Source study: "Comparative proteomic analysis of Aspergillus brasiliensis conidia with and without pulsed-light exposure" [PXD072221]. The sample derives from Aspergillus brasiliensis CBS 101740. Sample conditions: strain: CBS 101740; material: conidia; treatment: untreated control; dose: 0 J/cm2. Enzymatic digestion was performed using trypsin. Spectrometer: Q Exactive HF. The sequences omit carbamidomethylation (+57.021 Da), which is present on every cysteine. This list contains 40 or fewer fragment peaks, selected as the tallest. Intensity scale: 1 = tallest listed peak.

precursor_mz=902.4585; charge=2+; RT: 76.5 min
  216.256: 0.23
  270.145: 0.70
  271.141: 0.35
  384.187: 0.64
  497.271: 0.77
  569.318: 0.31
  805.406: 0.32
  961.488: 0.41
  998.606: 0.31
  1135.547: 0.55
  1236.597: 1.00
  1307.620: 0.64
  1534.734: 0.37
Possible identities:
  [+42.0106]-AGVNLATSSGVDLSSEVR	90%
Molecular formula: C74H126N22O30 | Cleavages seen: 7 of 17 | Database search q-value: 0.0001 | Source protein: Dolichyl-phosphate-mannose--protein mannosyltransferase (ASPBRDRAFT_673745, A0A1L9UN27) | Organism: Aspergillus brasiliensis | Observed mass: 1802.902 Da
Peak identities: 270.145 is b3; 271.141 is internal GVN; 384.187 is b4; 497.271 is b5; 805.406 is y7; 961.488 is y9; 1135.547 is y11; 1236.597 is y12; 1307.620 is y13